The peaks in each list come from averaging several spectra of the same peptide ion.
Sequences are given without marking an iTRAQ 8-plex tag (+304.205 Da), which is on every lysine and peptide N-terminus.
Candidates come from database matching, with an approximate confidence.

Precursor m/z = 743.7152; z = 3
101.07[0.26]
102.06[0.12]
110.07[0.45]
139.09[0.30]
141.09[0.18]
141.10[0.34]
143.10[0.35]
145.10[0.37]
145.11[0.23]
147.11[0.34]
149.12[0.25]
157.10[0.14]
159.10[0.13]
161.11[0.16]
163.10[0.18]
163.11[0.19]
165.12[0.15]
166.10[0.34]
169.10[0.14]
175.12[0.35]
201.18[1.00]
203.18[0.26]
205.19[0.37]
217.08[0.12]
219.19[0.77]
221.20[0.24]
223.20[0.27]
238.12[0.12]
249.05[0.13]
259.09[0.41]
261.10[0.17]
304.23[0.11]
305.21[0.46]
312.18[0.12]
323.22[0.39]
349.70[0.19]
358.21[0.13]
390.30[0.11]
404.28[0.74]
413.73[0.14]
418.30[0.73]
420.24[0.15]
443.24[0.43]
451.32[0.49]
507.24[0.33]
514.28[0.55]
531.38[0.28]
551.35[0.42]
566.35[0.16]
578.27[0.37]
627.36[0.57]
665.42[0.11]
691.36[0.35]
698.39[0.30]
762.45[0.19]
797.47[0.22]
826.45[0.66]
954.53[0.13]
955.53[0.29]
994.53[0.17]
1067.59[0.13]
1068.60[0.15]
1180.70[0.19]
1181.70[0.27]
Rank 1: VFM(ox)QPASEGTGIIAGGAM(ox)R
ID confidence: 0.99
Next best: n/a
Explained intensity: 36% | Bond coverage: 9 of 18 | Protein match: Small ribosomal subunit protein uS5 (rpsE, P0A7W1) | Taxon: Escherichia coli | Residues the ladder does not order: P5-A6, S7-I12, G15-M18
Ions assigned:
175.12  y1
507.24  y5
578.27  y6
691.36  y7
404.28  b1
551.35  b2
698.39  b3
826.45  b4
994.53  b6
443.24  y5-CH4SO
514.28  y6-CH4SO
627.36  y7-CH4SO
797.47  y9-CH4SO
955.53  y11-CH4SO
762.45  b4-CH4SO
101.07  imm Q
102.06  imm E
305.21  cleaved tag

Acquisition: Taxonomy: Escherichia coli. Peptide fragmentation: HCD.